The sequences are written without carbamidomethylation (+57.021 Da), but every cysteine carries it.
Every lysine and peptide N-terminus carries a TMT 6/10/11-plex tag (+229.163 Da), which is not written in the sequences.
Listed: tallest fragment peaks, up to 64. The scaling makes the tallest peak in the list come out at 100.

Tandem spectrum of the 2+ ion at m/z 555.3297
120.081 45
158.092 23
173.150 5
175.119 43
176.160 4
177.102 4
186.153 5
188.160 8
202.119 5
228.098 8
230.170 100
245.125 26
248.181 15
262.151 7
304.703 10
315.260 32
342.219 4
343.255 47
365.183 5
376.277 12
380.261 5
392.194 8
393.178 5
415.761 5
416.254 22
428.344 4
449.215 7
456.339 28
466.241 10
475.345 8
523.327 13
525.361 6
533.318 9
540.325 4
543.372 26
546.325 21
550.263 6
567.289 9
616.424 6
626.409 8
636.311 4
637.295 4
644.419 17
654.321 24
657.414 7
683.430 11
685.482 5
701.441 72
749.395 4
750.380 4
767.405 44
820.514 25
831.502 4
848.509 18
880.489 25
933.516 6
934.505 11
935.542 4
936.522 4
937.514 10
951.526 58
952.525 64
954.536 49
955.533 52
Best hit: LLSTGFSR (prob. 99%)
Elemental formula: C47[13C]4H85N12[15N]O14 | Cleavages seen: 7 of 7 | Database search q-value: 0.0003 | From protein: Coronin (Coro6, A6HGX5) | Organism: Rattus norvegicus | Stretches of unproven order: none
Identified fragments:
F immonium 120.081
y1-NH3 158.092
y1 175.119
whole tag 230.170
y2-NH3 245.125
y2 262.151
a1 315.260
b1 343.255
y3-NH3 392.194
internal-STGF 393.178
a2 428.344
y4-NH3 449.215
b2 456.339
y4 466.241
b3-H2O 525.361
b3 543.372
prec-H2O^2 546.325
y5-NH3 550.263
y5 567.289
a4 616.424
b4-H2O 626.409
y6-H2O 636.311
y6-NH3 637.295
b4 644.419
y6 654.321
b5-H2O 683.430
b5 701.441
y7-H2O 749.395
y7-NH3 750.380
y7 767.405
a6 820.514
b6 848.509
b7 935.542

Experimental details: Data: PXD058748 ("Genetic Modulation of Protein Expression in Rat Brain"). Origin (species): Rattus norvegicus. The sample: material: whole brain. The proteins had been digested by trypsin. Mass spectrometer: Orbitrap Fusion. Fragmentation method: HCD.